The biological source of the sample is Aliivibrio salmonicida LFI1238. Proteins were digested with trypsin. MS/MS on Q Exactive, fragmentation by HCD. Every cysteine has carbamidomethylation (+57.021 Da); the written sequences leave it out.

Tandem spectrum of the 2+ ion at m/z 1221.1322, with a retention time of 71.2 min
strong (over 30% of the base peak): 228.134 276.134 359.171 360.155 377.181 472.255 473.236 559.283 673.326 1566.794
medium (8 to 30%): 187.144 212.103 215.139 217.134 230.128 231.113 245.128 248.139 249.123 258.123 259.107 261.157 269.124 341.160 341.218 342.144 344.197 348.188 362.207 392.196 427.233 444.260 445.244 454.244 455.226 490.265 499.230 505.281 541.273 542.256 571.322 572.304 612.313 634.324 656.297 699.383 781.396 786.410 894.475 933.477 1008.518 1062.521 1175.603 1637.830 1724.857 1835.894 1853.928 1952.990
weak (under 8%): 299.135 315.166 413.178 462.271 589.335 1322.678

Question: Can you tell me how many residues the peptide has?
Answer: 21 residues in total.

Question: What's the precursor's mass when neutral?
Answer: It comes to 2440.250 Da, via (m/z − 1.00728) × 2.

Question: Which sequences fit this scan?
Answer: QFTIVQSAPFFLEFLNPNSNK, probability 0.99

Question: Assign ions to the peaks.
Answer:
| m/z | ion |
|---|---|
| 187.144 | internal TI-CO |
| 212.103 | internal NP |
| 215.139 | internal TI |
| 217.134 | internal PF-CO |
| 228.134 | internal VQ |
| 231.113 | internal FT-H2O |
| 245.128 | internal PF |
| 248.139 | a2 |
| 249.123 | internal FT |
| 258.123 | b2-H2O |
| 259.107 | b2-NH3 |
| 261.157 | y2 |
| 276.134 | b2 |
| 299.135 | internal PNS |
| 315.166 | internal VQS |
| 341.218 | internal IVQ |
| 344.197 | internal FTI-H2O |
| 348.188 | y3 |
| 359.171 | b3-H2O |
| 360.155 | b3-NH3 |
| 362.207 | internal FTI |
| 377.181 | b3 |
| 392.196 | internal PFF |
| 413.178 | internal NPNS |
| 462.271 | a4 |
| 472.255 | b4-H2O |
| 473.236 | b4-NH3 |
| 490.265 | b4 |
| 505.281 | internal PFFL |
| 541.273 | y5-H2O |
| 542.256 | y5-NH3 |
| 559.283 | y5 |
| 571.322 | b5-H2O |
| 572.304 | b5-NH3 |
| 589.335 | b5 |
| 634.324 | internal PFFLE |
| 656.297 | y6-NH3 |
| 673.326 | y6 |
| 699.383 | b6-H2O |
| 781.396 | internal PFFLEF |
| 786.410 | y7 |
| 933.477 | y8 |
| 1062.521 | y9 |
| 1175.603 | y10 |
| 1322.678 | y11 |
| 1566.794 | y13 |
| 1637.830 | y14 |
| 1724.857 | y15 |
| 1835.894 | y16-NH3 |

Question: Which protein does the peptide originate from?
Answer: Phosphatase (yidA, B6EQW3), residues 175 to 195.

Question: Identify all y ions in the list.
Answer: y2, y3, y5, y6, y7, y8, y9, y10, y11, y13, y14 and y15.